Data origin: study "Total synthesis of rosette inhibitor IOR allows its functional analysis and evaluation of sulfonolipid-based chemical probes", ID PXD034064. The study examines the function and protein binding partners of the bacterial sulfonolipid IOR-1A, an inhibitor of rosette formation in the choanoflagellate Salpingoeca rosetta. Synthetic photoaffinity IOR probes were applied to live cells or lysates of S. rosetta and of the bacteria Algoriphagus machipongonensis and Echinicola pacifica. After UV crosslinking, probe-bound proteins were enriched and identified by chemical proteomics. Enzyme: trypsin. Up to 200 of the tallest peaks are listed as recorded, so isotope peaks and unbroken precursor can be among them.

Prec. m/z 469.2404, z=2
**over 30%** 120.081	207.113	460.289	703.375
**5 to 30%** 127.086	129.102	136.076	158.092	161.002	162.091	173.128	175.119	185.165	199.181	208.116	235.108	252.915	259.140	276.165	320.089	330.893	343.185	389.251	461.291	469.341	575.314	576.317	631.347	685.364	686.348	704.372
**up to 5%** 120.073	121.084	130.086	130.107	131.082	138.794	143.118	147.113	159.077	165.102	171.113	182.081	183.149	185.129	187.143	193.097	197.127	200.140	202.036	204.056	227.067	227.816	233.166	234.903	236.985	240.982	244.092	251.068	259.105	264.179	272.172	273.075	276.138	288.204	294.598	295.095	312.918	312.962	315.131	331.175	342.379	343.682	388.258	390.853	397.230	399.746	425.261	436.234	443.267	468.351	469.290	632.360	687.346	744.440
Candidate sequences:
  SFQDAITR 99%
Molecular formula: C40H64N12O14
Theoretical neutral mass: 936.4665 Da
Intensity explained: 61%
Backbone bonds with an ion: 6 of 7
Species: Salpingoeca rosetta
Interpreted peaks:
120.081: Imm-F
121.084: Imm-F M+1
158.092: y1-NH3
175.119: y1
185.129: int. AI
207.113: a2
208.116: a2 M+1
235.108: b2
244.092: int. QD
259.140: y2-NH3
276.165: y2
315.131: int. QDA
343.185: y6-H2O^2+
343.682: y6-NH3^2+
389.251: y3
443.267: y4-NH3
460.289: y4
461.291: y4 M+1
575.314: y5
576.317: y5 M+1
685.364: y6-H2O
686.348: y6-NH3
687.346: y6-NH3 M+1
703.375: y6
704.372: y6 M+1